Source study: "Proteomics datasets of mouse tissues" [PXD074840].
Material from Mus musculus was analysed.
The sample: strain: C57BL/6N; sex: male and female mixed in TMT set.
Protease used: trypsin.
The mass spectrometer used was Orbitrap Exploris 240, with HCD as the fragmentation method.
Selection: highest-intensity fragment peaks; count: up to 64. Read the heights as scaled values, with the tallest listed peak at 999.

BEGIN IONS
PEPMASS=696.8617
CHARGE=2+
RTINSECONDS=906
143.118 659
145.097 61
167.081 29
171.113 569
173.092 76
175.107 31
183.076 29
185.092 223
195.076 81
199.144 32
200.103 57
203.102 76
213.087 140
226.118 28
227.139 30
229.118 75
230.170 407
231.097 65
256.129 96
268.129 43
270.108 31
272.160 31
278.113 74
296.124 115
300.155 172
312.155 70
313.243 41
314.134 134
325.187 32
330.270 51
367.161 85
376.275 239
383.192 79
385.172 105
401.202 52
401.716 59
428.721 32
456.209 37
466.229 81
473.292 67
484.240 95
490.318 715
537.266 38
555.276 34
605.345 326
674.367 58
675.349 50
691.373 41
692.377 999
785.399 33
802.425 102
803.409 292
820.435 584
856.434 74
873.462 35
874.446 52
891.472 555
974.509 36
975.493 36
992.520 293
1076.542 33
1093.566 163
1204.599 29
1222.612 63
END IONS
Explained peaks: 376.275 [y1] | 490.318 [y2] | 605.345 [y3] | 692.377 [y4] | 820.435 [y5] | 891.472 [y6] | 992.520 [y7] | 1093.566 [y8] | 1222.612 [y9] | 171.113 [b2] | 300.155 [b3] | 401.202 [b4] | 473.292 [y2-NH3] | 674.367 [y4-H2O] | 675.349 [y4-NH3] | 802.425 [y5-H2O] | 803.409 [y5-NH3] | 401.716 [y5-H2O(2+)] | 873.462 [y6-H2O] | 874.446 [y6-NH3] | 974.509 [y7-H2O] | 975.493 [y7-NH3] | 1076.542 [y8-NH3] | 1204.599 [y9-H2O] | 383.192 [b4-H2O] | 484.240 [b5-H2O] | 555.276 [b6-H2O] | 143.118 [a2] | 272.160 [a3] | 145.097 [int. TA-CO] | 173.092 [int. TA] | 175.107 [int. TT-CO] | 185.092 [int. TT-H2O] | 200.103 [int. AQ] | 203.102 [int. TT] | 213.087 [int. ET-H2O] | 229.118 [int. VE] | 231.097 [int. ET] | 230.170 [tag ion]
First choice: AVETTAQSDNK[TMT6plex], confident, 99%
Modified residues: a TMT 6/10/11-plex tag on K11; Chemical formula: C54[13C]4H98N15[15N]O23; Precursor error: -0.5 ppm; Backbone bonds with an ion: 9 of 10; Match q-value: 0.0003; Protein: V-type proton ATPase catalytic subunit A (Atp6v1a, P50516); Position in protein: 554-564; Order not shown by the fragments: A1-V2